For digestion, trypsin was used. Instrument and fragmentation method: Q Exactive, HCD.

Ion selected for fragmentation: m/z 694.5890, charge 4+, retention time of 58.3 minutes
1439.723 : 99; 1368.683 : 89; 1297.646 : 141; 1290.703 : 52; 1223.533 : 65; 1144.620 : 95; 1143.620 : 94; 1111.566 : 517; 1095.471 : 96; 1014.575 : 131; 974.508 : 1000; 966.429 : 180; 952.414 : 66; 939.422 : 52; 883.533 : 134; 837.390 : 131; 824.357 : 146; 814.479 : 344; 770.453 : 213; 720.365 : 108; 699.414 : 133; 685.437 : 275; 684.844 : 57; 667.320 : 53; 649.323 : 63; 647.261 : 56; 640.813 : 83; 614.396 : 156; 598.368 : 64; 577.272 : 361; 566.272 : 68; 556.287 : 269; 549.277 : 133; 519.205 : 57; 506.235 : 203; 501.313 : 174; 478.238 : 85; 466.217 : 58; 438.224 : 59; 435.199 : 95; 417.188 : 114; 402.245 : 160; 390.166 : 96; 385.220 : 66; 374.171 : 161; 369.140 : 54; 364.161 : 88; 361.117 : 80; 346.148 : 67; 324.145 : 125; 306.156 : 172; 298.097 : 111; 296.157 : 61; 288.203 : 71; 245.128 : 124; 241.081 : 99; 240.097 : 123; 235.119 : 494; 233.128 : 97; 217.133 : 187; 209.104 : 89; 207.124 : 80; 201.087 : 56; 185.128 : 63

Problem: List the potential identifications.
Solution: AAEPHAPYEEQLAAWHC[Carbamidomethyl]EALVNLR (0.99)

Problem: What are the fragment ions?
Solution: y8+ = 974.51, y9+ = 1111.57, internal-PH = 235.12, b6+ = 577.27, y7+ = 814.48, y6+ = 685.44, y9++ = 556.29, b5+ = 506.24, b9+ = 966.43, y4+ = 501.31, internal-PHA = 306.16, y3+ = 402.25, y5+ = 614.40, y10+ = 1297.65, a6+ = 549.28, b8+ = 837.39, internal-WH = 324.15, internal-HC[Carbamidomethyl] = 298.10, y12++ = 720.37, y12+ = 1439.72, internal-PYE = 390.17, b10+ = 1095.47, internal-AEPH = 435.20, internal-HA = 209.10, y11+ = 1368.68, internal-EPH = 364.16, a5+ = 478.24, y10-NH3++ = 640.81, internal-C[Carbamidomethyl]EA = 361.12, internal-PH-CO = 207.12, y2+ = 288.20, internal-PHAPY = 566.27, internal-EPH-H2O = 346.15, y3-NH3+ = 385.22, b11+ = 1223.53, y10++ = 649.32, internal-LA = 185.13, internal-AAWH = 466.22, internal-PYEE = 519.21, y11++ = 684.84, internal-AE = 201.09

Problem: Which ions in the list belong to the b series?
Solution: b5, b6, b8, b9, b10 and b11.

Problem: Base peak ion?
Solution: The ion y8+ accounts for m/z 974.508: the last 8 residues (CEALVNLR), charge 1+.

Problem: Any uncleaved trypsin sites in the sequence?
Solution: Missed sites: 0.

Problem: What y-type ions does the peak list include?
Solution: y2, y3, y4, y5, y6, y7, y8, y9, y10, y11 and y12.